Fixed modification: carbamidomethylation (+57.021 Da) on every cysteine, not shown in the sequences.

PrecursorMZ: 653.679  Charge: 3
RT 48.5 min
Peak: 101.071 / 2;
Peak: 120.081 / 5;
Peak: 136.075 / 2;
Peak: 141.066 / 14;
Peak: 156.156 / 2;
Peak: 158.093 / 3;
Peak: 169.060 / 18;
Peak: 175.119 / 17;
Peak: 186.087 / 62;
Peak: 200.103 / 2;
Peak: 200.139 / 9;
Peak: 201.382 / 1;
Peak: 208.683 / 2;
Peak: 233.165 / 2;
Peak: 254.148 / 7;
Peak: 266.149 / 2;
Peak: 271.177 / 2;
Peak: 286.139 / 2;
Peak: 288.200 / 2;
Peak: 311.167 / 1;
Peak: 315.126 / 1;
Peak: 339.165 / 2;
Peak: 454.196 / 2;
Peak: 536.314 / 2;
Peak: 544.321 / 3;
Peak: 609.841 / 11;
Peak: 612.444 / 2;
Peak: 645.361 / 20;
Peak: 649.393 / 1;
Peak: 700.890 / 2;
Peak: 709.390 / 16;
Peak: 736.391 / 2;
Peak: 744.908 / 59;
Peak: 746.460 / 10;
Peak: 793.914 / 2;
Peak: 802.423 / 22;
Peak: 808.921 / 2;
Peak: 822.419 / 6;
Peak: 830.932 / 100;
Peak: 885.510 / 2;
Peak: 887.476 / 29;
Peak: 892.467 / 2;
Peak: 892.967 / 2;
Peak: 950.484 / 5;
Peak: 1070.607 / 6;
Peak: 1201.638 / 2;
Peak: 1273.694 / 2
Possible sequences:
* ANIGDAQAMGQRPITFLR - 99%
PTMs: none
Chemical formula: C84H139N27O25S
Matched intensity: 87%
From protein: Alanine aminotransferase 1 (GPT, P24298)
Location: 66-83
Residues the ladder does not order: A1-N2, G10-R12, P13-I14, T15-F16
Matched peaks: Imm-Q (101.071), Imm-F (120.081), a2+ (158.093), b2-NH3+ (169.060), y1+ (175.119), b2+ (186.087), internal AQ (200.103), a3+ (271.177), internal IGD (286.139), y2+ (288.200), b4-NH3+ (339.165), b5-NH3+ (454.196), y4+ (536.314), y9++ (544.321), y10++ (609.841), y11++ (645.361), y12++ (709.390), y13-NH3++ (736.391), y13++ (744.908), y6+ (746.460), y14-NH3++ (793.914), y14++ (802.423), y15-NH3++ (822.419), y15++ (830.932), y16++ (887.476), b17++ (892.967), y9-NH3+ (1070.607)

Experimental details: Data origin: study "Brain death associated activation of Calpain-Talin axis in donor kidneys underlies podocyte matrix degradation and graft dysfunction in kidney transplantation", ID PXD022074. The sample was sourced from Homo sapiens. The peptides come from proteins digested with trypsin. The instrument in this experiment was Q Exactive HF.